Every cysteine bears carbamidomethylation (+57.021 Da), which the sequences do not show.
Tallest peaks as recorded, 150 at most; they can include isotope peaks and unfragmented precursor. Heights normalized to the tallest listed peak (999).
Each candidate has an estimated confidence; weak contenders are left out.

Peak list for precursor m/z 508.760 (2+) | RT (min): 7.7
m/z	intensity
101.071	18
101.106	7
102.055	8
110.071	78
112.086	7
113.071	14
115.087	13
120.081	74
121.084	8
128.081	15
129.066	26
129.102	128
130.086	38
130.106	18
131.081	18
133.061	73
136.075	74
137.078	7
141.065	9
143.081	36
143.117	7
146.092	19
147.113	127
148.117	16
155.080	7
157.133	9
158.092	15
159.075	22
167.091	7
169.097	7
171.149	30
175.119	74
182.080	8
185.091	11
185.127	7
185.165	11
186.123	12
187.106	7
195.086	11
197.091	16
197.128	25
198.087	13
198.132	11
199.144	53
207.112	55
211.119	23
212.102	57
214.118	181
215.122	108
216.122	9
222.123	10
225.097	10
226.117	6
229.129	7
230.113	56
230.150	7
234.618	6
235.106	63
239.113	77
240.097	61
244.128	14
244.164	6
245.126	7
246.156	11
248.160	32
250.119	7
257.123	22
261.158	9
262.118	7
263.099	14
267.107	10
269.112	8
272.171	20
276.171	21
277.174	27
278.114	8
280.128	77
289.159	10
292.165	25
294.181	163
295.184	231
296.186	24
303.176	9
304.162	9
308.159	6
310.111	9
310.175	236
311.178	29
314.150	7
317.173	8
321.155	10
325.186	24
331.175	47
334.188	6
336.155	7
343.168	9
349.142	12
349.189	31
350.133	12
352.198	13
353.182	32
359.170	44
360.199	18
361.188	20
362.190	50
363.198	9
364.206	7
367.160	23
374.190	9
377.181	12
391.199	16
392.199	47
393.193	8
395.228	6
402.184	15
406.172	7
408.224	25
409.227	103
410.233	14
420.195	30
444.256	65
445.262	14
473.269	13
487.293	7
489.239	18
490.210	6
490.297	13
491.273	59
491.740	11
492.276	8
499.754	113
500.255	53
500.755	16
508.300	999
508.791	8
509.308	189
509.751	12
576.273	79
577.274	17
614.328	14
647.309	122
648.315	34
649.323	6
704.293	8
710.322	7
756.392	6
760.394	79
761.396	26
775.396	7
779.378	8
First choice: QQIASENAR
Estimated confidence: 0.99
Alternatives: none found
Modified residues: none | Theoretical neutral mass: 1015.5047 Da | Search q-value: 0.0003 | Measured neutral mass: 1015.505 Da | Order not fixed by the main ion series: none
Peak identities: 101.071 is a1; 102.055 is immonium E; 112.086 is immonium R-17; 158.092 is y1-17; 175.119 is y1; 229.129 is a2; 239.113 is b2-18; 240.097 is b2-17; 245.126 is y4(2+); 246.156 is y2; 257.123 is b2; 280.128 is y5-17(2+); 343.168 is y3-17; 352.198 is b3-18; 353.182 is b3-17; 360.199 is y3; 489.239 is y4; 499.754 is prec-18(2+); 500.255 is prec-18(2+) iso1; 500.755 is prec-18(2+) iso2; 576.273 is y5; 577.274 is y5 iso1; 647.309 is y6; 648.315 is y6 iso1; 649.323 is y6 iso2; 760.394 is y7; 761.396 is y7 iso1

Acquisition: Organism(s): Arabidopsis thaliana. Sample details: material: anthers; time: flower stage 12-15; genotype: QQS overexpression (35S:QQS-GFP); extract: anti-GFP immunoprecipitation. Proteins were digested with trypsin. Fragment spectra were generated by HCD and measured on LTQ.